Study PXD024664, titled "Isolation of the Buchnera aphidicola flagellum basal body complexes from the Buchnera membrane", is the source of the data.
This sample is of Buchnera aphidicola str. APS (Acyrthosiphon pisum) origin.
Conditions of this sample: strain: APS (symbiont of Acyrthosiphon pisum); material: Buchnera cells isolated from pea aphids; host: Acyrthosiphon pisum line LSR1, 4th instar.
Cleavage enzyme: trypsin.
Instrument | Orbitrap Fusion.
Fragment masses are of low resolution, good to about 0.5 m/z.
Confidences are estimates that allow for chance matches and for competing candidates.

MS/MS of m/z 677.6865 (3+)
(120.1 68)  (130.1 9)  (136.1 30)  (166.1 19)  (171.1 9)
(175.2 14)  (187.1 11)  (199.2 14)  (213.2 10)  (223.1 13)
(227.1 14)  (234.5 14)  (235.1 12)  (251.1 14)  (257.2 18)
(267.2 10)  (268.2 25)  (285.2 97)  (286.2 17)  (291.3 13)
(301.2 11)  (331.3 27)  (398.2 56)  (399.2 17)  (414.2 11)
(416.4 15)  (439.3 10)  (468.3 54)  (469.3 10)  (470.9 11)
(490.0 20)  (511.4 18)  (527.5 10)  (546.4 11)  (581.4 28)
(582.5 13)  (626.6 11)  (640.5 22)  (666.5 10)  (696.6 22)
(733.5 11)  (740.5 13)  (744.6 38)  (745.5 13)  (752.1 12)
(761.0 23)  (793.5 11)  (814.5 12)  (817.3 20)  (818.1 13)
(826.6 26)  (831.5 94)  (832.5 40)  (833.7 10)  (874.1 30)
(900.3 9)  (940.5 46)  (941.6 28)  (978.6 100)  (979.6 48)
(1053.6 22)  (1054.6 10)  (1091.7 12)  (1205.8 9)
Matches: {"FHLIEGENIFSYLHGVR": 0.99}
Modifications: none
Calculated mass: 2030.0374 Da
Error: +0.1 ppm
Share of listed intensity explained: 77%
Bond coverage: 13 of 16
Protein match: Elongation factor Ts (tsf, P57326)
Residues: 136-152
Observed mass: 2030.038 Da
Fragment ions: 120.1 is Imm-F, 136.1 is Imm-Y, 175.2 is y1, 257.2 is a2, 267.2 is b2-H2O, 285.2 is b2, 291.3 is y5²⁺, 331.3 is y3, 398.2 is b3, 399.2 is b3+i, 416.4 is y7²⁺, 468.3 is y4, 469.3 is y4+i, 470.9 is b8²⁺, 490.0 is y8²⁺, 511.4 is b4, 527.5 is b9²⁺, 546.4 is y9²⁺, 581.4 is y5, 582.5 is y5+i, 640.5 is b5, 696.6 is y12²⁺, 744.6 is y6, 745.5 is y6+i, 761.0 is y13²⁺, 814.5 is y7-NH3, 826.6 is b7, 831.5 is y7, 832.5 is y7+i, 874.1 is y15²⁺, 940.5 is b8, 941.6 is b8+i, 978.6 is y8, 979.6 is y8+i, 1053.6 is b9, 1054.6 is b9+i, 1091.7 is y9, 1205.8 is y10